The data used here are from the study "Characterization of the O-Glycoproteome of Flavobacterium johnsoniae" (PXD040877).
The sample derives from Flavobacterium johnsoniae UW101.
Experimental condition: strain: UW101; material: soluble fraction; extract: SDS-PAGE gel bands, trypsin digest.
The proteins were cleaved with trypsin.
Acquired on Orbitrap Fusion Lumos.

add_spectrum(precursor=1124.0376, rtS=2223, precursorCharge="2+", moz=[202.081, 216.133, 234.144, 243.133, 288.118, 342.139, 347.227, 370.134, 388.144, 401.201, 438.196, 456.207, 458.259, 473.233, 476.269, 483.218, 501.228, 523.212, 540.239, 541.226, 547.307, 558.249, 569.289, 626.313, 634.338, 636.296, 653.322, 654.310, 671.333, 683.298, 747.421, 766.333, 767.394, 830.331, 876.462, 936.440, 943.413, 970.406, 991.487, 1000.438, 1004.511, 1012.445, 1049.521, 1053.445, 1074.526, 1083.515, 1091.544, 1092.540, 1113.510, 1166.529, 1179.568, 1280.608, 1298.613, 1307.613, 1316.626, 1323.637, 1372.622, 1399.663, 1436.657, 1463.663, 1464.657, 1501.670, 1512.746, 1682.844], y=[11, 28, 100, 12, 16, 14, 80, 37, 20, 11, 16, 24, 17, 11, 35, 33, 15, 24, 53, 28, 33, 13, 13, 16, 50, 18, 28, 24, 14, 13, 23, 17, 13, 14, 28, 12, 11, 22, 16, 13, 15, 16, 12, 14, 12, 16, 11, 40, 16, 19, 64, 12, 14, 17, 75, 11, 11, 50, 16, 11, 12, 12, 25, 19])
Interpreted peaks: SN internal 202.08, y2-H2O 216.13, y2 234.14, EL internal 243.13, SAE internal 288.12, y3 347.23, b4-H2O 370.13, b4 388.14, ELSA internal 401.20, y4-H2O 458.26, a5 473.23, y4 476.27, b5-H2O 483.22, b5 501.23, b6-H2O 540.24, b6-NH3 541.23, y5 547.31, b6 558.25, y6 634.34, b7-H2O 653.32, b7-NH3 654.31, b7 671.33, y7 747.42, b8-NH3 767.39, y8 876.46, y9 991.49, b10-CH4SO 1004.51, y10-H2O 1074.53, b11-CH4SO 1091.54, y10 1092.54, y11 1179.57, y12-H2O 1298.61, b13-CH4SO 1307.61, y12 1316.63, y13-CH4SO 1399.66, b14-CH4SO 1436.66, y13 1463.66, y13 M+1 1464.66, y14-CH4SO 1512.75, y16-CH4SO 1682.84
Peptide call: EGSNLGLLM(ox)HSTDELSAELSK, probability 99%
Precursor error: -5.8 ppm
Share of listed intensity explained: 76%
Cleavages seen: 16 of 20
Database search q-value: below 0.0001